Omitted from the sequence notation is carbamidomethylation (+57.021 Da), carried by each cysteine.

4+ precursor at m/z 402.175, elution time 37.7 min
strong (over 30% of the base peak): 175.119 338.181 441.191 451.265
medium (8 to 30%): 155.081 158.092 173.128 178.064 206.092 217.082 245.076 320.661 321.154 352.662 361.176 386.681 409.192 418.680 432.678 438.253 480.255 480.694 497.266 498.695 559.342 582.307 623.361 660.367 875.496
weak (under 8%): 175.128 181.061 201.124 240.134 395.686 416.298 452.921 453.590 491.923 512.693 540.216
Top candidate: HGKYM[+15.9949]ACCMLYR, high, 99%
Chemical formula: C67H104N20O18S4; Intensity explained: 48%; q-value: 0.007; Observed mass: 1604.671 Da
Fragment annotation: [(158.092, "y(1)-NH3"), (175.119, "y(1)"), (321.154, "y(2)-NH3"), (338.181, "y(2)"), (352.662, "b(6)++"), (432.678, "b(7)++"), (451.265, "y(3)"), (512.693, "b(8)++"), (582.307, "y(4)")]

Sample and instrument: The study covers Homo sapiens and Doryteuthis pealeii. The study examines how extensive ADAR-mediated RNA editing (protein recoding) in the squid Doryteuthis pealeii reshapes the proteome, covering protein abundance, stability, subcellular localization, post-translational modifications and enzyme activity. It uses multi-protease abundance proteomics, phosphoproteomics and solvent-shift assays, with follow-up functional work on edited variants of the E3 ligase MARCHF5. Proteolysis was carried out with trypsin. Instrument = Orbitrap Exploris 480; fragmentation = HCD.